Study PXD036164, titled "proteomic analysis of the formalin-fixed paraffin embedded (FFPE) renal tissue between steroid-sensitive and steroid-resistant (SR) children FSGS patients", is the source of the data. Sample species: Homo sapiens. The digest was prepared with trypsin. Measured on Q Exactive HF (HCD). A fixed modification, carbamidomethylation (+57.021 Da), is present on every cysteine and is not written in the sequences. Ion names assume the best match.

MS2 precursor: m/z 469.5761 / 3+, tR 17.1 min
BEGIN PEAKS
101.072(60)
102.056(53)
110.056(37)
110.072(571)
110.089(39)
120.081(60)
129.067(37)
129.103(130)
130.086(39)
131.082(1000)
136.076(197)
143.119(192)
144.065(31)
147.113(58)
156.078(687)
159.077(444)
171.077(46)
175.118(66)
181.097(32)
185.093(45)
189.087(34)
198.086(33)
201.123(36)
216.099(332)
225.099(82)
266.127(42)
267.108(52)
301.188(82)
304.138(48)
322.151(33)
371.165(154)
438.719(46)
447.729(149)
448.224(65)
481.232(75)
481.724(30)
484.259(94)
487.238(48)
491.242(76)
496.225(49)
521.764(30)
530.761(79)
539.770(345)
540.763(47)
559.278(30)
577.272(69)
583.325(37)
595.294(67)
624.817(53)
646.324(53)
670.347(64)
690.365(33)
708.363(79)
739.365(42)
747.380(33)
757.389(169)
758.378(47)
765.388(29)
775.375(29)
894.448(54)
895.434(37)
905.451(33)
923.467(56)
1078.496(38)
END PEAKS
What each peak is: 156.078 [y1], 371.165 [y3], 484.259 [y4], 583.325 [y5], 670.347 [y6], 757.389 [y7], 894.448 [y8], 447.729 [y8^2+], 491.242 [y9^2+], 539.770 [y10^2+], 624.817 [y12^2+], 159.077 [b2], 216.099 [b3], 923.467 [b10], 266.127 [y2-H2O], 267.108 [y2-NH3], 739.365 [y7-H2O], 438.719 [y8-H2O^2+], 530.761 [y10-H2O^2+], 198.086 [b3-H2O], 905.451 [b10-H2O], 131.082 [a2], 129.067 [internal-AG], 185.093 [internal-PS], 201.123 [internal-IS], 225.099 [internal-SH], 322.151 [internal-PSH], 101.072 [Q immonium], 110.072 [H immonium]
Likeliest peptide: SAGLPSHSSVISQH (confident)
Precursor error: +8.1 ppm; Share of listed intensity explained: 71%; Bonds covered: 11 of 13; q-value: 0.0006; Protein match: Alpha-ketoglutarate dehydrogenase component 4 (KGD4, P82909); Protein positions: 42-55; Measured neutral mass: 1405.706 Da